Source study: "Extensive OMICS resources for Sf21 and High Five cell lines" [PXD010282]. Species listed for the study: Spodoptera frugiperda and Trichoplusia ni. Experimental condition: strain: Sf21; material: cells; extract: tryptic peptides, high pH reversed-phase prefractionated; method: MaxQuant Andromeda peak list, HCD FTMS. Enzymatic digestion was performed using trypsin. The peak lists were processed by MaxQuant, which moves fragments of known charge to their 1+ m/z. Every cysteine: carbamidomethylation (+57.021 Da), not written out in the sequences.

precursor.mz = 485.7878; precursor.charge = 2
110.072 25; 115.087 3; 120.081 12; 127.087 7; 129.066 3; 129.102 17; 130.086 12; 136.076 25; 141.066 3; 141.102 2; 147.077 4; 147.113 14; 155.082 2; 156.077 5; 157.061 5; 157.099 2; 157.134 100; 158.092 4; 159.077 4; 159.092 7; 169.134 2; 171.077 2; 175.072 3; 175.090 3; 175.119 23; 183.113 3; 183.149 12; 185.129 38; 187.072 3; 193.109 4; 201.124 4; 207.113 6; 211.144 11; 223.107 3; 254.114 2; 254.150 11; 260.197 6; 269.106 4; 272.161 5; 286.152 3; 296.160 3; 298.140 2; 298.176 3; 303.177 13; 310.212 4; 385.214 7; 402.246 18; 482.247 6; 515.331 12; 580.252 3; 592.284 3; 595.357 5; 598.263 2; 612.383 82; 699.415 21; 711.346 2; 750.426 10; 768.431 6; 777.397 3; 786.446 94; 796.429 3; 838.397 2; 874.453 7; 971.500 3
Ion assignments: y1 (175.119); y3 (303.177); y4 (402.246); y5 (515.331); y6 (612.383); y7 (699.415); y8 (786.446); b2 (185.129); b3 (272.161); y1-NH3 (158.092); y3-NH3 (286.152); y6-NH3 (595.357); y8-H2O (768.431); b3-H2O (254.150); a2 (157.134); int. GA (129.066); int. SS-CO (147.077); int. SS-H2O (157.061); int. SS (175.072); int. LS-H2O (183.113); int. PL-CO (183.149); int. LS (201.124); int. PL (211.144); int. SPL (298.176); int. PLV (310.212)
Interpretation: ALSSPLVGAR
Confidence: 0.99
PTMs: none | Molecular formula: C42H75N13O13 | Theoretical neutral mass: 969.5607 Da | Precursor error: +0.3 ppm | Explained intensity: 68% | Cleavages seen: 7 of 9 | Precursor neutral mass: 969.561 Da | Stretches of unproven order: A1-L2, G8-A9